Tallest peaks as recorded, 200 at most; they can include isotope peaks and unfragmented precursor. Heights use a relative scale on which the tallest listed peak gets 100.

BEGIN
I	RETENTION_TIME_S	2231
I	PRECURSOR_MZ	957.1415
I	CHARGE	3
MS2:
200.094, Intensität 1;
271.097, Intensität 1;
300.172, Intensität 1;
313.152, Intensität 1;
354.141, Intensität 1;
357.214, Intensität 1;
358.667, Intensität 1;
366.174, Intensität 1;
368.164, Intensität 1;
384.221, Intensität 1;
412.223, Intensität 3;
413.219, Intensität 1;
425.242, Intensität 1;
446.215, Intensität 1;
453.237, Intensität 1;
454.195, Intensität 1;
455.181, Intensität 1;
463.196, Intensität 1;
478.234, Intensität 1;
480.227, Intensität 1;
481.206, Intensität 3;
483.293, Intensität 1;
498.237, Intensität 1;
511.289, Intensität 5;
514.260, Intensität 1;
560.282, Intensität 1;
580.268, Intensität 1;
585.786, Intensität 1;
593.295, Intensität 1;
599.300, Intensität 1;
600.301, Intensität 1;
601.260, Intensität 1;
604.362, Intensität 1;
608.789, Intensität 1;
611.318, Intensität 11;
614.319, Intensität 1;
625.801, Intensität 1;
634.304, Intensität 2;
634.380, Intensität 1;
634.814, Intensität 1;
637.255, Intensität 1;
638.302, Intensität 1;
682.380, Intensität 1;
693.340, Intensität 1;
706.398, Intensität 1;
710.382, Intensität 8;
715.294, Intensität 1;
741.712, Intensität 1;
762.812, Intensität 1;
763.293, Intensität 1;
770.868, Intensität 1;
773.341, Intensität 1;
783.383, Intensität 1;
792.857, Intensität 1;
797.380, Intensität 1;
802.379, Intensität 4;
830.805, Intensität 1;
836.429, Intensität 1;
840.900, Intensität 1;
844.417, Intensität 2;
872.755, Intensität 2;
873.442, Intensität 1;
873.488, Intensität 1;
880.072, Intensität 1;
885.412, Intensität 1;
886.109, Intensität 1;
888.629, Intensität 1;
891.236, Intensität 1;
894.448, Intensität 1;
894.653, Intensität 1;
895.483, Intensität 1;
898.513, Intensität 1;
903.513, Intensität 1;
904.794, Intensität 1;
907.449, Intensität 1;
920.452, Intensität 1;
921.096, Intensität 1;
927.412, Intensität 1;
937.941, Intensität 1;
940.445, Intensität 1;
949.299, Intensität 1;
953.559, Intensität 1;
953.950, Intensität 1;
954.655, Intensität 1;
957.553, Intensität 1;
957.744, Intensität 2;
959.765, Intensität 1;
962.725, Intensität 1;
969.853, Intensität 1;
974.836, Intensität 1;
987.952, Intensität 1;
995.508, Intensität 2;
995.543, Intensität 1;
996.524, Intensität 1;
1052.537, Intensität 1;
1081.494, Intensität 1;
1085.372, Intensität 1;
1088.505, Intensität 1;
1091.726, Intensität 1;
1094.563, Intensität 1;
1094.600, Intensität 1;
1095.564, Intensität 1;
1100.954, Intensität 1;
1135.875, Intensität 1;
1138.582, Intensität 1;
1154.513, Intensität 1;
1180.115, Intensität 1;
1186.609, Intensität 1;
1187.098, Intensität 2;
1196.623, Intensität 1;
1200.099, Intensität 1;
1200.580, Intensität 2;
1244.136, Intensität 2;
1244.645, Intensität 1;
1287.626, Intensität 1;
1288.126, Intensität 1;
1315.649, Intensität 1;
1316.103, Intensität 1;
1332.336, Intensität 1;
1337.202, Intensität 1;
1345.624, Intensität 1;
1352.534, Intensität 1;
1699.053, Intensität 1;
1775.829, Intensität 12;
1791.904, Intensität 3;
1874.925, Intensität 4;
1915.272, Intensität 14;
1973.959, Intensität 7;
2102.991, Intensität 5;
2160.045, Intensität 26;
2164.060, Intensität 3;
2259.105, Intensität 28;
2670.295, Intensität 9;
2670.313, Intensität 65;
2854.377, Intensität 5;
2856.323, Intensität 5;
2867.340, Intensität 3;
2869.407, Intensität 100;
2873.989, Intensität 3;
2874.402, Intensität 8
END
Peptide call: AQPSNIVGEVVPNPAEPPRDC[Carbamidomethyl]PLC[Carbamidomethyl]PR [90%]
Modifications: carbamidomethylation on C21 and carbamidomethylation on C24
Chemical formula: C122H197N37O39S2
Precursor mass error: +0.6 ppm
Backbone bonds with an ion: 11 of 25
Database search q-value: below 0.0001
Source protein: Type-5 uracil-DNA glycosylase (CCNA_01618, A0A0H3C7W0)
Protein positions: 2-27
Organism: Caulobacter vibrioides
Precursor neutral mass: 2868.403 Da
Order taken from the database: A1-Q2, P3-N5, P12-E16, P18-D20, C21-R26
Fragment annotation:
- prec, 2869.407
- y24, 2670.313
- y20, 2259.105
- y19, 2160.045
- y15, 1775.829
- b6, 611.318
- b7, 710.382
- y17, 1973.959
- internal PSNIV, 511.289
- y18, 2102.991
- y16, 1874.925
- y6, 802.379
- b5-NH3, 481.206
- b10, 995.508
- y10(2+), 634.304
- y10-NH3(2+), 625.801
- y16(2+), 937.941
- b4-H2O, 366.174
- internal EVVP, 425.242
- b5, 498.237
- b5-H2O, 480.227
- y9(2+), 585.786
- y21(2+), 1186.609
- b6-H2O, 593.295
- internal NIVG, 384.221
- internal QPS, 313.152
- b11, 1094.600

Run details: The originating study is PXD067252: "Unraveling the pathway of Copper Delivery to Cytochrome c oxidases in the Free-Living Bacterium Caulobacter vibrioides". Taxon: Caulobacter vibrioides NA1000. Enzyme: trypsin. The instrument was timsTOF Pro.